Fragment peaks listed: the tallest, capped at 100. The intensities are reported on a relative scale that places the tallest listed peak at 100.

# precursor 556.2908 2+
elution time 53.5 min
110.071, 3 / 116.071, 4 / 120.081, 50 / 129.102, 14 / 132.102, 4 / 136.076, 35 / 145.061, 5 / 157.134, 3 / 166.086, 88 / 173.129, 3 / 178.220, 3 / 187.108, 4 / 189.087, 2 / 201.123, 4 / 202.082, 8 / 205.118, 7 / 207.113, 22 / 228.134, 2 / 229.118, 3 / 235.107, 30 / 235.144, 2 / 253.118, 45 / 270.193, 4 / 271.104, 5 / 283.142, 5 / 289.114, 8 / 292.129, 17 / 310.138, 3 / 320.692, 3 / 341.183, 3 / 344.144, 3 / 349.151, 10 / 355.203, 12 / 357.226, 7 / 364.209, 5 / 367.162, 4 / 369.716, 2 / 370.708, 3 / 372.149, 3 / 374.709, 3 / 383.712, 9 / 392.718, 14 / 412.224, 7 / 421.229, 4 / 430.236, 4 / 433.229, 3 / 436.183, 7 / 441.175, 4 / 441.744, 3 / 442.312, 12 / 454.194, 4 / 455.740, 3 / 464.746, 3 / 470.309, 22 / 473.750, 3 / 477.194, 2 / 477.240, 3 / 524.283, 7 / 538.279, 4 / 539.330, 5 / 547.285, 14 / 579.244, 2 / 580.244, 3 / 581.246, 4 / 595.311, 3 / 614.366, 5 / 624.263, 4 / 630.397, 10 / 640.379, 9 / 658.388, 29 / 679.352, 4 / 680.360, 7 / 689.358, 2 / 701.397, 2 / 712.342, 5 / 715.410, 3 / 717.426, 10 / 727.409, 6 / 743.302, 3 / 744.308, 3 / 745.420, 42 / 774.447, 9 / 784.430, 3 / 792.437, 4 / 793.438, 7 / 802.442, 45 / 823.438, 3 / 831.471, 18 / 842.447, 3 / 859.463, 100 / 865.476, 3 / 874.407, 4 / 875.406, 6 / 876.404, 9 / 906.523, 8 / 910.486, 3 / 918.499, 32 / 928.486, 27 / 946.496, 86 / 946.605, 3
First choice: RISISTSGGSF
Reliability: firm, 99%
Modifications: none
Monoisotopic mass: 1110.5669 Da
Bond coverage: 8 of 10
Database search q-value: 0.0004
Taxon: Homo sapiens
Measured neutral mass: 1110.567 Da
Residues the ladder does not order: R1-I2, S5-T6
Fragment matches:
- 120.081: imm F
- 145.061: SG internal
- 166.086: y1
- 173.129: IS-CO internal
- 189.087: ST internal
- 201.123: IS internal
- 202.082: SGG internal
- 235.107: y2-H2O
- 253.118: y2
- 270.193: b2
- 289.114: SGGS internal
- 292.129: y3-H2O
- 310.138: y3
- 320.692: b6-H2O++
- 349.151: y4-H2O
- 357.226: b3
- 364.209: b7-H2O++
- 367.162: y4
- 392.718: b8-H2O++
- 421.229: b9-H2O++
- 430.236: b9++
- 436.183: y5-H2O
- 442.312: a4
- 454.194: y5
- 464.746: b10-H2O++
- 470.309: b4
- 473.750: b10++
- 539.330: b5-H2O
- 547.285: p-H2O++
- 624.263: y7-H2O
- 630.397: a6
- 640.379: b6-H2O
- 658.388: b6
- 717.426: a7
- 727.409: b7-H2O
- 745.420: b7
- 774.447: a8
- 784.430: b8-H2O
- 802.442: b8
- 831.471: a9
- 859.463: b9
- 918.499: a10
- 928.486: b10-H2O
- 946.496: b10

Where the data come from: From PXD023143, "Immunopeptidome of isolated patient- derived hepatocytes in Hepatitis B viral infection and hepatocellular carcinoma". Biological source: Homo sapiens. These are peptides measured without any protease digest. Acquisition details: instrument Orbitrap Fusion Lumos, fragmentation HCD.